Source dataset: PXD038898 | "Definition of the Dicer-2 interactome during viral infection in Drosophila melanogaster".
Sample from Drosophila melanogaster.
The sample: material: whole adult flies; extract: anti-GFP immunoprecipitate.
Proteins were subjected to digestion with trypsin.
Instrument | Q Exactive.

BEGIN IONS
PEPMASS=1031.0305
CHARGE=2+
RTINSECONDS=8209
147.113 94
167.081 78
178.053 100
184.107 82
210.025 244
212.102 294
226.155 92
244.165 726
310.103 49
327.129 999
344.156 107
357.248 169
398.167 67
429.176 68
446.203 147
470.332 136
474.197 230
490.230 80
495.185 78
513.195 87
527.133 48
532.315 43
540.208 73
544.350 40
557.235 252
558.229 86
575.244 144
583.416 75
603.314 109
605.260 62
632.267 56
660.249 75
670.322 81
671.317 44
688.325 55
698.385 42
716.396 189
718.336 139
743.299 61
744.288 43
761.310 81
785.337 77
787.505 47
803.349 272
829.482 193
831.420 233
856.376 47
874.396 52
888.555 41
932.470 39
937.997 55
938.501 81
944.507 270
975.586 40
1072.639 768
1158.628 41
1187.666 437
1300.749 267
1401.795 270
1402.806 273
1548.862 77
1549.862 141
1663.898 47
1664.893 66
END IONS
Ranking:
1) DAPNDFTIDPSTGFILLPK, probability 99%
Molecular formula: C95H145N21O30
Theoretical neutral mass: 2060.0466 Da
Precursor mass error: -0.1 ppm
Matched intensity: 67%
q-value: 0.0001
Organism: Drosophila melanogaster
Neutral mass: 2060.046 Da
Marked peaks: 147.11 (y1), 184.11 (internal-PN-CO), 212.10 (internal-PN), 226.16 (y2-H2O), 244.17 (y2), 327.13 (internal-PND), 357.25 (y3), 398.17 (b4), 470.33 (y4), 474.20 (internal-PNDF), 490.23 (internal-PSTGF), 495.19 (b5-H2O), 513.20 (b5), 575.24 (internal-PNDFT), 583.42 (y5), 603.31 (internal-PSTGFI), 688.33 (internal-PNDFTI), 743.30 (b7-H2O), 744.29 (b7-NH3), 761.31 (b7), 787.51 (y7), 856.38 (b8-H2O), 874.40 (b8), 888.56 (y8), 938.00 (y17++), 938.50 (y17++ iso1), 975.59 (y9), 1072.64 (y10), 1187.67 (y11), 1300.75 (y12), 1401.80 (y13), 1402.81 (y13 iso1), 1548.86 (y14), 1549.86 (y14 iso1), 1663.90 (y15), 1664.89 (y15 iso1)